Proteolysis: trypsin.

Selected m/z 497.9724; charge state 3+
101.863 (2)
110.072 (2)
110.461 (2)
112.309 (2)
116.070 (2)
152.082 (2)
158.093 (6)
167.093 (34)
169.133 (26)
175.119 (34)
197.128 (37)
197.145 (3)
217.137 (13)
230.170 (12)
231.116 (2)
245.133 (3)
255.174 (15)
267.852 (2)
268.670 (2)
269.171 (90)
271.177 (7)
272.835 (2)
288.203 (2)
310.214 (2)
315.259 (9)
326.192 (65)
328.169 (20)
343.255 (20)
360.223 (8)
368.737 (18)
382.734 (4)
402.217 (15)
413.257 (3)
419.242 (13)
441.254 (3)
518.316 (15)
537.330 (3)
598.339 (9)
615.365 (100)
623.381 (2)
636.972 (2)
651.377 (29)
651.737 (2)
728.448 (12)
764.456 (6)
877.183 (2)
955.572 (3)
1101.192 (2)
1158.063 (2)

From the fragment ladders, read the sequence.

The precursor's neutral mass is 1490.895 Da, given m/z 497.9724 and charge 3+.

From the C-terminus, the y series, with water plus one proton (19.018) as its origin:
y1 175.119: +156.101 = R
y2 288.203: +113.084 = L/I
y3 419.242: +131.039 = M
y4 518.316: +99.074 = V
y5 615.365: +97.049 = P
y6 728.448: +113.083 = L/I
y8 955.572: +227.124 = maybe A + R, or L/I + N, or Q + V; order not shown
Between the last y ion and the whole peptide (MH+): 536.33 = an unassigned stretch

b-ion series, N-terminus onward, starting at 1.007 (a proton):
b1 343.255: +342.248 = L/I with the terminal +229.16
b2 537.330: +194.075 = H(+57.02)
b3 651.377: +114.047 = N
b4 764.456: +113.079 = L/I

Assigned peptide [TMT6plex]-IH[Carbamidomethyl]NLIPVMLR, theoretical mass 1490.896 Da. The steps do not tell L from I, so the letters chosen there are not shown by the ladders.

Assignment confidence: 0.90
Peak labels:
y5	615.365
b2++	269.171
b3++	326.192
int(PV)	197.128
y1	175.119
b3	651.377
int(PV-CO)	169.133
b1	343.255
int(PVM)	328.169
y4	518.316
y3-NH3	402.217
int(ML-CO)	217.137
y3	419.242
whole tag	230.170
y6	728.448
y5-NH3	598.339
a1	315.259
y2-NH3	271.177
b4	764.456
y1-NH3	158.093
b4++	382.734
int(IPVM)	441.254
int(ML)	245.133
y8	955.572
b2	537.330
a3	623.381
y2	288.203
int(VM)	231.116
int(IPV)	310.214
imm(H)	110.072